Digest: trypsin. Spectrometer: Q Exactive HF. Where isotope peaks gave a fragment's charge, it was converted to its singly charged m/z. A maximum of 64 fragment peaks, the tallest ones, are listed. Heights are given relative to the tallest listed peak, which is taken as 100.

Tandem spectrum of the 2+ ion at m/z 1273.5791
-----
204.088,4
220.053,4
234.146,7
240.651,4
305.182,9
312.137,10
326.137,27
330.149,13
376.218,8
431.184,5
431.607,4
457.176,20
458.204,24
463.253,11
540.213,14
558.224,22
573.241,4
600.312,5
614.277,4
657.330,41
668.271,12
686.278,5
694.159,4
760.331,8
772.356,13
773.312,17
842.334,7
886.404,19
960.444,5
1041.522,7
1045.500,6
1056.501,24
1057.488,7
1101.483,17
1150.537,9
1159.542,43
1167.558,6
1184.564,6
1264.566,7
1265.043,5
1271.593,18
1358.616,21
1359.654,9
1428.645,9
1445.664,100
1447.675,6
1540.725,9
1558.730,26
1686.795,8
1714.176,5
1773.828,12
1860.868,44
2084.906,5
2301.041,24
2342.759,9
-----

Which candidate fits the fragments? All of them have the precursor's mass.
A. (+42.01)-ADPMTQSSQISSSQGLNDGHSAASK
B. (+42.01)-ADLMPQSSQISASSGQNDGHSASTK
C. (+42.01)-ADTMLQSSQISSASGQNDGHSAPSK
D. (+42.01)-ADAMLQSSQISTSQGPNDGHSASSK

A = (+42.01)-ADPMTQSSQISSSQGLNDGHSAASK. b and y ions that find a matching peak: 25 for A, 5 for B, 2 for C and 2 for D.

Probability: 99%
Annotated peaks: y2+ 234.15, y3+ 305.18, int. PMT-H2O 312.14, b3+ 326.14, int. PMT 330.15, y4+ 376.22, b4+ 457.18, int. PMTQ 458.20, y5+ 463.25, b5-H2O+ 540.21, b5+ 558.22, y6+ 600.31, y7+ 657.33, b6-H2O+ 668.27, b6+ 686.28, y8+ 772.36, b7+ 773.31, b8-H2O+ 842.33, y9+ 886.40, y21++ 1045.50, y11+ 1056.50, b10+ 1101.48, y23-H2O++ 1150.54, y23++ 1159.54, y12-NH3+ 1167.56, y12+ 1184.56, prec-H2O++ 1264.57, prec-NH3++ 1265.04, y13+ 1271.59, y14+ 1358.62, y15-NH3+ 1428.65, y15+ 1445.66, y16-H2O+ 1540.73, y16+ 1558.73, y17+ 1686.80, y18+ 1773.83, y19+ 1860.87, y23-NH3+ 2301.04